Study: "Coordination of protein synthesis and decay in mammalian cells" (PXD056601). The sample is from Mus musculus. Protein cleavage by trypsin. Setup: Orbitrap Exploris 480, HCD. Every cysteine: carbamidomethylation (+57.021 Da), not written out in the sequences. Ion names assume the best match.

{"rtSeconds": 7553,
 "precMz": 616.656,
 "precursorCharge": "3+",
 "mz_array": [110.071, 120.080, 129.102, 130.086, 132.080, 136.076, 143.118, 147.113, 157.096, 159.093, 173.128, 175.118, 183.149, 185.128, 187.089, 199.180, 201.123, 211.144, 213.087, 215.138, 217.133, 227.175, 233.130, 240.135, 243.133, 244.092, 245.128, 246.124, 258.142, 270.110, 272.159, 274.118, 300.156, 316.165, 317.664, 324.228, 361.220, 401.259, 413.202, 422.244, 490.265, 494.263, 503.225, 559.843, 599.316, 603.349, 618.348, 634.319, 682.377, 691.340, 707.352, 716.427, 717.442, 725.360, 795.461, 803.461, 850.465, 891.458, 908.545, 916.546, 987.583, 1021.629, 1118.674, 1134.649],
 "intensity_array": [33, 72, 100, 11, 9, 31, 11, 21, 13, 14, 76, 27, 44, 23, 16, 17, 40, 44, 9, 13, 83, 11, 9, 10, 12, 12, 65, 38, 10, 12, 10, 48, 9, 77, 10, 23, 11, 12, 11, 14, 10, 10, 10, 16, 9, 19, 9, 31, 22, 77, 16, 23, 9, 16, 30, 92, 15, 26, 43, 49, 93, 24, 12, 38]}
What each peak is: 147.11 y1 | 422.24 y3 | 634.32 y5 | 317.66 y5^2 | 691.34 y6 | 891.46 y8 | 274.12 b2 | 129.10 y1-H2O | 130.09 y1-NH3 | 258.14 y2-NH3 | 494.26 y9-NH3^2 | 246.12 a2 | 270.11 int GPD | 272.16 int GLT | 300.16 int IEG | 120.08 imm(F) | 159.09 imm(W)
Leading candidate: SWIEGLTGLSIGPDFQK (probable)
PTMs: none
Elemental formula: C85H130N20O26
Theoretical neutral mass: 1846.9465 Da
Bond coverage: 6 of 16
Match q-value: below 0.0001
Source protein: Calponin-2 (Cnn2, Q08093)
Position in protein: 36-52
Organism: Mus musculus
Apparently also in the isolation window: IPLLLTSLSFK, 2+, precursor 616.39. Ions: 211.14 b2 | 324.23 b3 | 682.38 y6 | 795.46 y7 | 908.55 y8 | 1021.63 y9